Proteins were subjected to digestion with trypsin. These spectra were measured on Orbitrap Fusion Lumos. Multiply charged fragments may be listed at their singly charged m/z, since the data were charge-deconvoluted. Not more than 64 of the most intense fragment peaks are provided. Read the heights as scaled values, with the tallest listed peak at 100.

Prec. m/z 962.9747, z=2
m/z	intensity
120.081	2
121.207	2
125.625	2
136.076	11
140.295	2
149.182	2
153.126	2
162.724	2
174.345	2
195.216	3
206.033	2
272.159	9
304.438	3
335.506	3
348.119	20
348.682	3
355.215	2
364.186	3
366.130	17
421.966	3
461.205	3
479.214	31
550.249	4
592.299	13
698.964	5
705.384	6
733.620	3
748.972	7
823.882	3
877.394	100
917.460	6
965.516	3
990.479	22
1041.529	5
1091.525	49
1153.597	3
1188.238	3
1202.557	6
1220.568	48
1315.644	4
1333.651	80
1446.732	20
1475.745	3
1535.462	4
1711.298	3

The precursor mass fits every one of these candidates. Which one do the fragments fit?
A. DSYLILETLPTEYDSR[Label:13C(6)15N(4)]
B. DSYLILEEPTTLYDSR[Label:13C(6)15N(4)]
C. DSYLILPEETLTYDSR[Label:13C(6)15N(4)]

DSYLILETLPTEYDSR[Label:13C(6)15N(4)] (A).

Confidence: high, 99%
Matched peaks:
m/z 136.076: immonium Y
m/z 272.159: y_2+
m/z 348.119: b_3-H2O+
m/z 364.186: int(SYL)
m/z 366.130: b_3+
m/z 461.205: b_4-H2O+
m/z 479.214: b_4+
m/z 550.249: y_4+
m/z 592.299: b_5+
m/z 705.384: b_6+
m/z 877.394: y_7+
m/z 917.460: b_8-H2O+
m/z 990.479: y_8+
m/z 1091.525: y_9+
m/z 1202.557: y_10-H2O+
m/z 1220.568: y_10+
m/z 1315.644: y_11-H2O+
m/z 1333.651: y_11+
m/z 1446.732: y_12+